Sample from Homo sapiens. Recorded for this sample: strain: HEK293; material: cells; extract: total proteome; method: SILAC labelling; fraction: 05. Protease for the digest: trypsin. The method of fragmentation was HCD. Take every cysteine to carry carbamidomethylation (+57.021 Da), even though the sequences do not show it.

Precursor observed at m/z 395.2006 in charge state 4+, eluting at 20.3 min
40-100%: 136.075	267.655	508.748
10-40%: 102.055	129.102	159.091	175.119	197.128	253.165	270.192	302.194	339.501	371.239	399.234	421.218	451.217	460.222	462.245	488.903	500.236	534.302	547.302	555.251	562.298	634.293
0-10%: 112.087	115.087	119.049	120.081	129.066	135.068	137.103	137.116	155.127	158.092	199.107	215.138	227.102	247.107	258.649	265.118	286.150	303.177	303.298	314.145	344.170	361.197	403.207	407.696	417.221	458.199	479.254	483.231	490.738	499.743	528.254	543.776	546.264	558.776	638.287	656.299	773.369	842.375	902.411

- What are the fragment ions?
  y(1) +R at 175.119; y(2) +W at 361.197; y(3) +T at 462.245; y(5) +GD at 634.293; y(7) 2+ +ER at 460.222; y(8) 2+ +P at 508.748; y(8) 3+ at 339.501; y(11) 3+ +REY at 488.903; b(2) +IR at 270.192; b(3) +E at 399.234; b(4) +Y at 562.298; b(9) 2+ at 558.776; y(1)-NH3 at 158.092; y(2)-NH3 at 344.170; y(6)-NH3 at 773.369; y(7)-NH3 at 902.411; y(7)-H2O 2+ at 451.217; y(8)-H2O 2+ at 499.743; y(8)-NH3 2+ at 500.236; b(2)-NH3 at 253.165; a(3) at 371.239; a(4) at 534.302; internal-PE-CO at 199.107; internal-PE at 227.102; internal-RE at 286.150; internal-ERGD at 458.199; internal-REYP at 546.264; internal-PERGD at 555.251; internal-PERGDT at 656.299; immonium E at 102.055; immonium R-NH3 at 112.087; immonium Y at 136.075; immonium W at 159.091

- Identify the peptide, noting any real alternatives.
  IREYPERGDTWR, 0.99